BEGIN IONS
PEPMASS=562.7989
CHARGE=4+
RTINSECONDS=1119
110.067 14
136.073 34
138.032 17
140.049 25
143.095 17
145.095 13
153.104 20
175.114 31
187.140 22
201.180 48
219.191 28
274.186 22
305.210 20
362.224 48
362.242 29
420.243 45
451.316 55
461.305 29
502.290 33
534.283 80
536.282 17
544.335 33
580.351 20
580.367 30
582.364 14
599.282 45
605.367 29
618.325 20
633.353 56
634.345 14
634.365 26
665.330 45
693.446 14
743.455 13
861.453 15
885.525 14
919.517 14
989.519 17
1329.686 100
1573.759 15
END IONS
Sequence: [iTRAQ8plex]-GVTLEDPRTEDLSQEVR (confidence 90%)
Mods: an iTRAQ 8-plex tag on the N-terminus | Chemical formula: C87[13C]7H158N27[15N]O35 | Calculated monoisotopic mass: 2247.1650 Da | Matched intensity: 26% | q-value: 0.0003 | Neutral mass: 2247.166 Da | Residues whose order the peaks leave open: T3-L4, E5-D6, P7-L12, S13-E15, V16-R17
Ions assigned: y2 274.186; y5 618.325; y11 1329.686; y13 1573.759; b1 362.242; b2 461.305; b6 919.517; b3-H2O 544.335; internal-PRTED 599.282

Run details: Source species: Arachis hypogaea. Recorded for this sample: run type: fraction series; material: shell; extract: high-pH reversed-phase peptide fraction; itraq channels: mixed treatment conditions. Proteolytic enzyme: trypsin. The measurements were made on TripleTOF 5600.